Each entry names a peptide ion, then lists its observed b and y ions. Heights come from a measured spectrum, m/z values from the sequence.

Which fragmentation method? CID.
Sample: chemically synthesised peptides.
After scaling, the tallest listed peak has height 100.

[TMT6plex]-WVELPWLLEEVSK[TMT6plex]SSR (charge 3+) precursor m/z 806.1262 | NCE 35
349.18 4 y3
353.72 2 y4^2
397.24 10 y5^2
416.25 30 b1
446.77 21 y6^2
511.30 25 y7^2
515.32 20 b2
575.82 6 y8^2
632.36 15 y9^2
644.36 68 b3
688.90 20 y10^2
706.44 11 y4
757.44 100 b4
781.94 6 y11^2
793.47 20 y5
830.47 81 y12^2
854.50 4 b5
887.01 62 y13^2
892.54 20 y6
951.53 43 y14^2
1001.06 80 y15^2
1021.58 25 y7
1034.60 12 b13^2
1040.58 38 b6
1078.11 7 b14^2
1121.63 33 b15^2
1150.63 31 y8
1153.66 20 b7
1263.71 26 y9
1266.74 6 b8
1376.79 9 y10
1395.79 6 b9
1524.83 4 b10
1562.87 4 y11
1623.90 2 b11
1659.93 17 y12

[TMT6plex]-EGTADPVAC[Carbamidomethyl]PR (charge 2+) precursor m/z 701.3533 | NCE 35
272.17 29 y2
359.21 64 b1
416.23 32 b2
432.20 14 y3
503.24 18 y4
517.28 71 b3
522.25 3 y10^2
588.32 100 b4
602.31 8 y5
703.35 24 b5
800.40 5 b6
814.39 12 y7
885.42 11 y8
899.47 22 b7
970.50 28 b8
986.47 5 y9
1043.49 33 y10
1130.53 20 b9
1227.59 3 b10

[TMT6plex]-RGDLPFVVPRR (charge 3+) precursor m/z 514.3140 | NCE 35
175.12 13 y1
193.64 2 b1^2
214.64 3 y3^2
222.15 1 b2^2
264.17 3 y4^2
279.66 57 b3^2
313.71 3 y5^2
336.21 14 b4^2
384.73 5 b5^2
386.27 7 b1
387.24 2 y6^2
428.27 26 y3
435.77 9 y7^2
443.29 2 b2
458.27 13 b6^2
492.31 100 y8^2
507.80 32 b7^2
527.34 4 y4
557.33 35 b8^2
558.32 39 b3
578.34 5 y10^2
605.86 2 b9^2
626.41 6 y5
671.40 6 b4
683.91 70 b10^2
773.48 2 y6
870.53 5 y7
915.52 4 b6
983.61 4 y8
1014.59 5 b7
1113.66 6 b8

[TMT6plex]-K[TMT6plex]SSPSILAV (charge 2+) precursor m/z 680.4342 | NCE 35
473.29 8 b5^2
529.83 47 b6^2
586.38 100 b7^2
599.38 1 y6
621.89 100 b8^2
761.49 3 b3
945.58 1 b5
1058.66 3 b6

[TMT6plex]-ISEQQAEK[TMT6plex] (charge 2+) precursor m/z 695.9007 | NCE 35
343.25 21 b1
376.28 37 y1
416.74 1 y5^2
430.29 11 b2
505.32 24 y2
524.78 2 y7^2
559.33 26 b3
576.36 32 y3
687.39 100 b4
704.41 13 y4
815.45 24 b5
832.47 21 y5
886.48 17 b6
961.52 9 y6
1015.53 29 b7
1048.55 69 y7

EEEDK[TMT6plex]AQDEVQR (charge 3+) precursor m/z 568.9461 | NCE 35
175.12 8 y1
259.09 4 b2
303.18 16 y2
388.14 18 b3
402.25 22 y3
423.21 21 y7^2
430.71 11 b5^2
466.23 18 b6^2
503.16 5 b4
530.26 34 b7^2
531.29 34 y4
587.77 9 b8^2
601.84 29 y8^2
646.32 100 y5
652.30 7 b9^2
659.35 34 y9^2
701.83 8 b10^2
723.87 38 y10^2
765.86 9 b11^2
774.37 45 y6
788.39 1 y11^2
845.41 32 y7
860.42 2 b5
931.46 2 b6

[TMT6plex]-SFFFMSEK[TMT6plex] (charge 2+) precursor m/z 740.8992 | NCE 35
317.20 33 b1
376.28 68 y1
435.73 3 y5^2
464.27 53 b2
505.32 19 y2
582.80 2 y7^2
592.35 79 y3
611.34 89 b3
723.39 96 y4
758.41 66 b4
870.46 100 y5
889.45 49 b5
976.48 21 b6
1017.53 82 y6
1105.52 43 b7
1164.60 51 y7

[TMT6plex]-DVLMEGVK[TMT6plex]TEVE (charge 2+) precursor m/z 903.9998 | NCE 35
345.20 15 b1
444.27 13 b2
557.35 17 b3
665.89 23 b8^2
688.39 14 b4
716.42 9 b9^2
780.94 100 b10^2
817.43 25 b5
830.47 47 b11^2
834.48 15 y5
874.45 10 b6
933.55 3 y6
973.52 10 b7
990.57 28 y7
1119.61 15 y8
1250.65 14 y9
1330.78 1 b8
1363.73 11 y10
1462.80 7 y11

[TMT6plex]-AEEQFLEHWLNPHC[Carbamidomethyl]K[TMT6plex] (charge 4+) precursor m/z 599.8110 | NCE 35
301.21 2 b1
337.19 28 y3^2
376.28 21 y1
385.71 40 y4^2
395.21 1 y7^3
430.25 6 b2
440.90 37 y8^3
442.73 7 y5^2
483.91 2 y9^3
499.28 16 y6^2
521.61 7 y10^3
536.31 88 y2
559.29 13 b3
570.63 9 y11^3
592.32 2 y7^2
607.31 22 b8^2
613.32 5 y12^3
620.98 13 b13^3
656.33 3 y13^3
660.85 32 y8^2
673.37 12 y3
674.32 16 b14^3
687.35 45 b4
699.35 2 y14^3
700.35 15 b9^2
725.37 30 y9^2
756.89 14 b10^2
770.42 28 y4
781.91 10 y10^2
813.91 100 b11^2
834.42 35 b5
855.44 10 y11^2
862.44 18 b12^2
884.46 7 y5
919.47 1 y12^2
930.97 2 b13^2
947.50 11 b6
997.55 6 y6
1076.55 22 b7
1183.62 1 y7
1213.61 2 b8

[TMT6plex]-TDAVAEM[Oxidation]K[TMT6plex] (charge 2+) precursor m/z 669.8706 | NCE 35
331.22 7 b1
376.28 13 y1
446.24 100 b2
447.25 13 y6^2
504.77 1 y7^2
517.28 21 b3
523.31 23 y2
616.35 75 b4
652.35 43 y3
687.39 23 b5
723.39 32 y4
816.43 40 b6
822.46 18 y5
893.50 72 y6
963.47 10 b7
1008.52 11 y7

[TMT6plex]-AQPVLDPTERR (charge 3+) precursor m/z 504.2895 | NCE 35
166.11 5 y2^2
175.12 3 y1
329.69 100 y5^2
331.22 4 y2
387.20 1 y6^2
429.27 8 b2
443.74 1 y7^2
561.31 1 y4
625.39 4 b4
658.36 3 y5
668.87 3 b10^2
738.47 1 b5
853.50 42 b6
1180.64 3 b9